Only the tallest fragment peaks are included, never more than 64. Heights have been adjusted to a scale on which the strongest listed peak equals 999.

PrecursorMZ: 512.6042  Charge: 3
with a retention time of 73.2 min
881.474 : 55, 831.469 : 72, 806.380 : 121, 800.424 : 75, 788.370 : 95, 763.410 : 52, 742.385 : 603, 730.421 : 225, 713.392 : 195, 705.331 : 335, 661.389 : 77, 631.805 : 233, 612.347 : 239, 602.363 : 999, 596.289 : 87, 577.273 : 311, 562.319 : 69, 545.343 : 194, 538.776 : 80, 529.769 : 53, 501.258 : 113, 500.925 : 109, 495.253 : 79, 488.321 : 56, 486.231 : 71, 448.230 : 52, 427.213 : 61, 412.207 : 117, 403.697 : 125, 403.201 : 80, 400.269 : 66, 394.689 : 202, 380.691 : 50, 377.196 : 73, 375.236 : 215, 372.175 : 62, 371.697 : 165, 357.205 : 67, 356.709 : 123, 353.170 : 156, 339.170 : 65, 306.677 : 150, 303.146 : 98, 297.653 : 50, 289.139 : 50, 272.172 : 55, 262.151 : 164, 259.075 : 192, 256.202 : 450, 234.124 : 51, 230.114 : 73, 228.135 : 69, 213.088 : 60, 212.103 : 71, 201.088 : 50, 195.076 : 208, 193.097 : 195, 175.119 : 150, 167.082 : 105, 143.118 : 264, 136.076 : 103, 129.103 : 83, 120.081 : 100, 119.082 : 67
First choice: (cam)-YRAEQTQGGLISR
Conf.: 70%
Neutral mass: 1534.791 Da
Fragment annotation:
mz,ion
175.119,y1 +R
262.151,y2 +S
375.236,y3 +I
488.321,y4 +L
545.343,y5 +G
602.363,y6 +G
730.421,y7 +Q
831.469,y8 +T
377.196,b2 +(cam)-YR
448.230,b3 +A
577.273,b4 +E
289.139,b4(2+)
705.331,b5 +Q
353.170,b5(2+)
806.380,b6 +T
403.697,b6(2+)
713.392,y7-NH3
356.709,y7-H2O(2+)
357.205,y7-NH3(2+)
788.370,b6-H2O
394.689,b6-H2O(2+)
193.097,a1
201.088,int. AE
212.103,int. QT-H2O
228.135,int. GGL
230.114,int. QT
136.076,Imm-Y

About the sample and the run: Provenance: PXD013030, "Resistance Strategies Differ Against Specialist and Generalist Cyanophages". Sample conditions: organism: Synechococcus; treatment: cyanophage infection. The proteins had been digested by trypsin. The instrument in this experiment was Q Exactive; ions were fragmented by HCD.